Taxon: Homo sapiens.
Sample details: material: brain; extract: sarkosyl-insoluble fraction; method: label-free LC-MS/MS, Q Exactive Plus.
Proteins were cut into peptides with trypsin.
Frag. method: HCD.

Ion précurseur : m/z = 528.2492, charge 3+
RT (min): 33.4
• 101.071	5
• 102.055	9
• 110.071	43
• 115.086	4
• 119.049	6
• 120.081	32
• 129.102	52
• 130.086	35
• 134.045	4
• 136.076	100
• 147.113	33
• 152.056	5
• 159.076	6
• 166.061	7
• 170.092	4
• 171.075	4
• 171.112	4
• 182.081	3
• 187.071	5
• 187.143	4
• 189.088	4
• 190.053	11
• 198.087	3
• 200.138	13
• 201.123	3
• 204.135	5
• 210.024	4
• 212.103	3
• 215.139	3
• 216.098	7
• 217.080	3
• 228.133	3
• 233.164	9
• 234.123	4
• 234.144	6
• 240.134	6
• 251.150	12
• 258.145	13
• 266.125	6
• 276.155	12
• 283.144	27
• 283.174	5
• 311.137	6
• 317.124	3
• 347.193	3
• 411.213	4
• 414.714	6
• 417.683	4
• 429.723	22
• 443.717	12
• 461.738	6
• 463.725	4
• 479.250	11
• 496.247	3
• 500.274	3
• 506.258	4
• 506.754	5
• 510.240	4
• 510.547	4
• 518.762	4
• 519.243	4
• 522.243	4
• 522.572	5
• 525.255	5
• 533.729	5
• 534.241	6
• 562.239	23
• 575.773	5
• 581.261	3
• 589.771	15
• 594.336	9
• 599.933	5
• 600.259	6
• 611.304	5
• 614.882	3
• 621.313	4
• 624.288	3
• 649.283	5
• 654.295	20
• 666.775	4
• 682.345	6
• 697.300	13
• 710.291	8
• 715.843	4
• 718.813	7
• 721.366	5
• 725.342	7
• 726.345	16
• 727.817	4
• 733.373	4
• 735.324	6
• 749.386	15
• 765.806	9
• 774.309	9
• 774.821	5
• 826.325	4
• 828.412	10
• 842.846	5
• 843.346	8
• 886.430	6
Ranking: {"LYRMGQHYEEEK": 0.99}
Chemical formula: C69H103N19O22S
Precursor mass error: +0.8 ppm
Bonds covered: 8 of 11
Protein match: Brain-enriched guanylate kinase-associated protein (BEGAIN, Q9BUH8)
Residues: 78-89
Organism: Homo sapiens
Neutral mass: 1581.726 Da
Annotation: 101.071: Q immonium, 102.055: E immonium, 110.071: H immonium, 129.102: y1-H2O, 130.086: y1-NH3, 136.076: Y immonium, 147.113: y1, 258.145: y2-H2O, 276.155: y2, 317.124: internal MGQ, 417.683: y6 2+, 443.717: b7 2+, 522.243: prec-H2O 3+, 522.572: prec-NH3 3+, 525.255: b8 2+, 534.241: y4, 581.261: b9-NH3 2+, 589.771: b9 2+, 621.313: b5, 654.295: b10 2+, 697.300: y5, 710.291: b11-NH3 2+, 718.813: b11 2+, 735.324: y11 2+, 749.386: b6, 886.430: b7